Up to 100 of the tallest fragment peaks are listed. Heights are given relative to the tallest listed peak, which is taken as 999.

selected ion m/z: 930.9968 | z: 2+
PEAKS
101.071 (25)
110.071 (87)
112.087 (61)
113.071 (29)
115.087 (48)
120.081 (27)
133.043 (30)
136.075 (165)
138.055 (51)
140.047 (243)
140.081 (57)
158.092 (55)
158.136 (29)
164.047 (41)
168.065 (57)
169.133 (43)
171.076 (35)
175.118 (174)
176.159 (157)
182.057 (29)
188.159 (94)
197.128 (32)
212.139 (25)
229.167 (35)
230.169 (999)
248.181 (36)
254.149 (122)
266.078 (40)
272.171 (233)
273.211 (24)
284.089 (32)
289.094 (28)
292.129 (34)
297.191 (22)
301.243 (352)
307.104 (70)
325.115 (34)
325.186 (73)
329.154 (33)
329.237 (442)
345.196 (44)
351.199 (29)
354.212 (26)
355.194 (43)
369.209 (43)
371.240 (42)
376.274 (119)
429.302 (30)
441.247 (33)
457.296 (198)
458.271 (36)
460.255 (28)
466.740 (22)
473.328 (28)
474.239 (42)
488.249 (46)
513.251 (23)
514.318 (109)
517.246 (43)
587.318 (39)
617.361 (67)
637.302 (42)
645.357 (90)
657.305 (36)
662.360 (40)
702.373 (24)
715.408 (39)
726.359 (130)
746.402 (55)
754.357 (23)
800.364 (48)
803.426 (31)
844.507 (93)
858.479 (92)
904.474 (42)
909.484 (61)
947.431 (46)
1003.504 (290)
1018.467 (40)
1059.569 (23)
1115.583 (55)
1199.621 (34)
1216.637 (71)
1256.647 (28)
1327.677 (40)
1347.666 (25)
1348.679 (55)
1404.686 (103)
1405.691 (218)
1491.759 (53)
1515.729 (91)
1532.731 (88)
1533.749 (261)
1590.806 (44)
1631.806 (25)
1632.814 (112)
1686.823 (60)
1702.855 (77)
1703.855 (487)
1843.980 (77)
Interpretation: (tmt)-VQGMTGQ(deam)APVGAYVPR
Estimated probability: 98%
PTMs: a TMT 6/10/11-plex tag on the N-terminus and deamidation on Q7; Calculated monoisotopic mass: 1859.9767 Da; Precursor mass error: +1.3 ppm; Explained intensity: 51%; Observed mass: 1859.979 Da
Interpreted peaks:
- 175.118: y1
- 272.171: y2
- 371.240: y3
- 662.360: y6
- 858.479: y8
- 1115.583: y11
- 1216.637: y12
- 1347.666: y13
- 1404.686: y14
- 329.237: b1
- 457.296: b2
- 514.318: b3
- 645.357: b4
- 746.402: b5
- 803.426: b6
- 1003.504: b8
- 1199.621: b10
- 1256.647: b11
- 1327.677: b12
- 158.092: y1-NH3
- 354.212: y3-NH3
- 1515.729: y15-NH3
- 301.243: a1
- 429.302: a2
- 617.361: a4
- 254.149: int. PVG
- 292.129: int. GAY
- 325.186: int. APVG
- 488.249: int. PVGAY
- 587.318: int. PVGAYV
- 101.071: Q immonium
- 112.087: R-NH3 immonium
- 136.075: Y immonium
- 230.169: whole tag

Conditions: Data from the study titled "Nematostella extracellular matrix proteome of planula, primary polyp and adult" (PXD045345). The specimen is from Nematostella vectensis. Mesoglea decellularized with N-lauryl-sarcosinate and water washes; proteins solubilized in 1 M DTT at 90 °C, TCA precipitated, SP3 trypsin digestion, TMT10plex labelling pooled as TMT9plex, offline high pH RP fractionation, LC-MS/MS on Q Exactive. Sample details: material: decellularized mesoglea (extracellular matrix). Cleaved with trypsin. Instrument of acquisition: Q Exactive.